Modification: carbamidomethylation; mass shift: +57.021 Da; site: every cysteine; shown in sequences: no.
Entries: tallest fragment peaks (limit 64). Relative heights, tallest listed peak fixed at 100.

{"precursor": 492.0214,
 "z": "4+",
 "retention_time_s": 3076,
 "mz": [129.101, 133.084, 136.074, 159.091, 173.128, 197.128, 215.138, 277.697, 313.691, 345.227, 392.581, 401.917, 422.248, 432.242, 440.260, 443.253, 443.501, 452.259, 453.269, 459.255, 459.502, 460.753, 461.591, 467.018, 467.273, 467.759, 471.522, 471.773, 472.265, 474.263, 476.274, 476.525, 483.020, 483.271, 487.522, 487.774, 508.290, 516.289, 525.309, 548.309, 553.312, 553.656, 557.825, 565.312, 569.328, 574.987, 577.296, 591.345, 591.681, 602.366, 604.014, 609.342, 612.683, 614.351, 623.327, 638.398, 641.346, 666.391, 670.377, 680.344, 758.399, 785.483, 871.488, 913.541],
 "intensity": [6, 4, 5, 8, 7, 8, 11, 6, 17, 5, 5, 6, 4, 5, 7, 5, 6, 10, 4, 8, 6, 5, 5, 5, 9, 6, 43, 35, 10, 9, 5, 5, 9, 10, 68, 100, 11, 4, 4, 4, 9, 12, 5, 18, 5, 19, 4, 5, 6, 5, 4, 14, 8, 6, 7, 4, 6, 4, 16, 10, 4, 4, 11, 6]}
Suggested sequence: ELARTLKRLGM[Oxidation]DGYRGI
Est. probability: 99%
PTMs: oxidation on M11
Elemental formula: C84H145N27O25S
Error: -3.1 ppm
Backbone bonds with an ion: 8 of 16
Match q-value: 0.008
Taxon: Homo sapiens
Order not fixed by the main ion series: A3-L6, R8-M11, R15-I17
Assignments:
ion	m/z
precursor-17^4	487.774
precursor-18^4	487.522
y15^3	574.987
y5	565.312
y11-64^2	609.342
a2	215.138
y4	508.290
b4-18	452.259
y6	680.344
b5-18	553.312
y16^3	612.683
y11^2	641.346
y3	345.227
imm(Y)	136.074
b6-18	666.391
y10^2	577.296

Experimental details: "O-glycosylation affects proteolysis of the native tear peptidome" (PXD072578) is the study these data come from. The sample derives from Homo sapiens. Sample details: material: tear fluid; extract: endogenous peptides (10 kDa filtrate). The peptides were not produced by a protease digestion step. Fragmentation was carried out by HCD, with Orbitrap Eclipse as the instrument.